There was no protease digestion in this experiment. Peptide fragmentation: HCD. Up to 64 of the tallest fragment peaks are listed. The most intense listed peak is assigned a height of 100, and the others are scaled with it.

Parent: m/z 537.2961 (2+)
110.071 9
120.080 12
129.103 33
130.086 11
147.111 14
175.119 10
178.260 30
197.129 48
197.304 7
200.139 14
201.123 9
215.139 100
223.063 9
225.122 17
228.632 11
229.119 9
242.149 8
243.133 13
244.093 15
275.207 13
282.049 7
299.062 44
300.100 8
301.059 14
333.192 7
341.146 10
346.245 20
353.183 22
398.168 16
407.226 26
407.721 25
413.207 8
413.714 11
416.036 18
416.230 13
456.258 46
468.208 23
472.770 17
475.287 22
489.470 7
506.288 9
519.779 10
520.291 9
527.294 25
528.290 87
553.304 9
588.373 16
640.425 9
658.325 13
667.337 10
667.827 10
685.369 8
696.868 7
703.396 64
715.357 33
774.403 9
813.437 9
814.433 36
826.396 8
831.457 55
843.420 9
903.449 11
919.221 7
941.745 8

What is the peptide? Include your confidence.
EIQDIEAKK
Estimated confidence: high, 99%

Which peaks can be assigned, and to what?
147.111 = y1 | 275.207 = y2 | 346.245 = y3 | 475.287 = y4 | 588.373 = y5 | 703.396 = y6 | 831.457 = y7 | 416.230 = y7++ | 472.770 = y8++ | 243.133 = b2 | 129.103 = y1-H2O | 130.086 = y1-NH3 | 813.437 = y7-H2O | 814.433 = y7-NH3 | 407.226 = y7-H2O++ | 407.721 = y7-NH3++ | 225.122 = b2-H2O | 353.183 = b3-H2O | 468.208 = b4-H2O | 215.139 = a2 | 528.290 = precursor-H2O++ | 200.139 = AK internal | 201.123 = DI-CO internal | 229.119 = DI internal | 242.149 = IQ internal | 244.093 = QD internal